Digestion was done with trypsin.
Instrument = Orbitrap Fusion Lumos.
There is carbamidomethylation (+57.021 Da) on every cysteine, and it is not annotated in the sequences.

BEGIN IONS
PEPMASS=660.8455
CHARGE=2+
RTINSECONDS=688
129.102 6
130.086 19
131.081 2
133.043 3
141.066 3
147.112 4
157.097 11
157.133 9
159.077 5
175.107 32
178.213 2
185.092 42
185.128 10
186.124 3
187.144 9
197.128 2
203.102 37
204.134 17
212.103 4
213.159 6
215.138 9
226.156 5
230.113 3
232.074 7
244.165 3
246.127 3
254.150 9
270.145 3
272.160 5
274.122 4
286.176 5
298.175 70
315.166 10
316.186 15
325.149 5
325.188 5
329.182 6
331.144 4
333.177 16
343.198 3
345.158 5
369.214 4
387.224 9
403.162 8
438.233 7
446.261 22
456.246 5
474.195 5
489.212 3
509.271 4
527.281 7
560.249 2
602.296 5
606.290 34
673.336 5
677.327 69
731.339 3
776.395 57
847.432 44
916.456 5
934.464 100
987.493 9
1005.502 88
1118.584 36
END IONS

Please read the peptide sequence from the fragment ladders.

A neutral mass of 1319.676 Da follows from the precursor at m/z 660.8455 with charge 2+.

y ladder, read from the C-terminal end, beginning with water plus a proton (19.018):
y1 147.112: +128.094 = K
y2 204.134: +57.022 = G
y3 333.177: +129.043 = E
y4 446.261: +113.084 = L/I
y5 606.290: +160.029 = C(+57.02)
y6 677.327: +71.037 = A
y7 776.395: +99.068 = V
y8 847.432: +71.037 = A
y9 934.464: +87.032 = S
y10 1005.502: +71.038 = A
y11 1118.584: +113.082 = L/I
Gap between the last y ion and the whole peptide (MH+): 202.10 = a mass that would fit T + T

Reading from the N-terminal end, the b series starts at a proton (1.007):
b2 203.102: +202.095 = a gap that could be A + M, or T + T
b3 316.186: +113.084 = L/I
b4 387.224: +71.038 = A

What the steps support is [202.095 Da]LASAVACLEGK; they leave the rest open. L stands for leucine or isoleucine, which have the same mass.

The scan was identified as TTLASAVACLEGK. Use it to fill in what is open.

TT weighs 202.095, for the gap of 202.095.
Peptide mass: 1319.676 Da (calculated).

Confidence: very strong
Labelled peaks: y1 (147.112), y2 (204.134), y3 (333.177), y4 (446.261), y5 (606.290), y6 (677.327), y7 (776.395), y8 (847.432), y9 (934.464), y10 (1005.502), y11 (1118.584), b2 (203.102), b3 (316.186), b4 (387.224), y1-H2O (129.102), y1-NH3 (130.086), y2-H2O (186.124), y3-H2O (315.166), y9-H2O (916.456), y10-H2O (987.493), b2-H2O (185.092), b3-H2O (298.175), b4-H2O (369.214), b5-H2O (456.246), b6-H2O (527.281), a2 (175.107), int AS-CO (131.081), int AS-H2O (141.066), int LA-CO (157.133), int AS (159.077), int LA (185.128), int TL-CO (187.144), int TL-H2O (197.128), int ASA-H2O (212.103), int TL (215.138), int ASA (230.113), int AC (232.074), int CL-CO (246.127), int LAS-H2O (254.150), int LAS (272.160), int CL (274.122), int TLA (286.176), int ASAV (329.182), int VAC (331.144), int LASA (343.198), int ACL (345.158), int CLE (403.162), immonium C(cam) (133.043)